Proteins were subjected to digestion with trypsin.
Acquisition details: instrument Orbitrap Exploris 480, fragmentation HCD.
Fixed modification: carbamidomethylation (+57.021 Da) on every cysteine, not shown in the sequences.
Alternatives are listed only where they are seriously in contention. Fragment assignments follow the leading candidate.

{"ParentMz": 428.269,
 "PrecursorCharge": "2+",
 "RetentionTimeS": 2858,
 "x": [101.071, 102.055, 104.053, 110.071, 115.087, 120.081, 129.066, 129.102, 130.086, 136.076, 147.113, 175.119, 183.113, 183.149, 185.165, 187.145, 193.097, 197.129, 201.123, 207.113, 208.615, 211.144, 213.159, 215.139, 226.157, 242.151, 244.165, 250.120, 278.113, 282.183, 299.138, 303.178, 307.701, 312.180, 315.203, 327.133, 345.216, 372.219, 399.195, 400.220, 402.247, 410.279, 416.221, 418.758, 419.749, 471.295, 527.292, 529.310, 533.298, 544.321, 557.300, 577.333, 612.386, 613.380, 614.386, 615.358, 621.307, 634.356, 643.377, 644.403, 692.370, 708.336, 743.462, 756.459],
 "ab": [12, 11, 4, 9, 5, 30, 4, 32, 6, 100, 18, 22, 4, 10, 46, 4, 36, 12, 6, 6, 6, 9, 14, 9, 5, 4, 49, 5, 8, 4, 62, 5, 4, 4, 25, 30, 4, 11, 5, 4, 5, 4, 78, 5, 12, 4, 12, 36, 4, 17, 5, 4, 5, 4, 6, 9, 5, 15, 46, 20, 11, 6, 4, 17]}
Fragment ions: 244.165 (y(2)) | 643.377 (y(6)) | 185.165 (a(2)) | 129.102 (y(1)-H2O) | 147.113 (y(1)) | 756.459 (y(7)) | 213.159 (b(2)) | 101.071 (Q immonium) | 130.086 (y(1)-NH3) | 226.157 (y(2)-H2O) | 400.220 (internal GQLT) | 345.216 (y(3))
Peptide candidates:
1) VLGQLTPK: 98%
Modifications: none; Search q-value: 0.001; Order taken from the database: G3-L5